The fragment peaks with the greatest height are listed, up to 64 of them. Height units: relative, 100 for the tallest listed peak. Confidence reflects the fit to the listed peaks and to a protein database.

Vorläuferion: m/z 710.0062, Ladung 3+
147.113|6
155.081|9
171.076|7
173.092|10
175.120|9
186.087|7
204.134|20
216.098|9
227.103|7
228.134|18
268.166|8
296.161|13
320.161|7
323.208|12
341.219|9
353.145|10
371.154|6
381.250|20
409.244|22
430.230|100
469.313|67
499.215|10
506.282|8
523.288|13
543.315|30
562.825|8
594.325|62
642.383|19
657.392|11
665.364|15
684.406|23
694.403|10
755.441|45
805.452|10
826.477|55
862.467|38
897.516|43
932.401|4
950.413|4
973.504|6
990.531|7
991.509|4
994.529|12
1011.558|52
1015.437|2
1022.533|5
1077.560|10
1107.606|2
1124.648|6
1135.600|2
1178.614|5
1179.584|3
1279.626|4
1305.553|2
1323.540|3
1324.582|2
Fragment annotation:
  147.113 y1
  173.092 a2
  204.134 y2
  320.161 int. GYV
  371.154 b4-H2O
  430.230 y4
  499.215 b5-H2O
  543.315 y5
  642.383 y6
  805.452 y7
  862.467 y8
  932.401 b10-H2O
  950.413 b10
  973.504 y9-NH3
  990.531 y9
  1077.560 y10
  1178.614 y11
  1305.553 b14-H2O
Candidates:
1. EASTQSSSATTSQGYVLPEGK - 99%
Modified residues: none
Precursor error: -0.0 ppm
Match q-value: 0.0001
Taxon: Mus musculus
Measured neutral mass: 2126.997 Da
Order not fixed by the main ion series: E1-T10, P18-E19

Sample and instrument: The biological source of the sample is Mus musculus. Recorded for this sample: material: nuclear extract; extract: GFP-trap immunoprecipitate. enzyme=trypsin. The mass spectrometer used was Q Exactive HF-X, with HCD as the fragmentation method.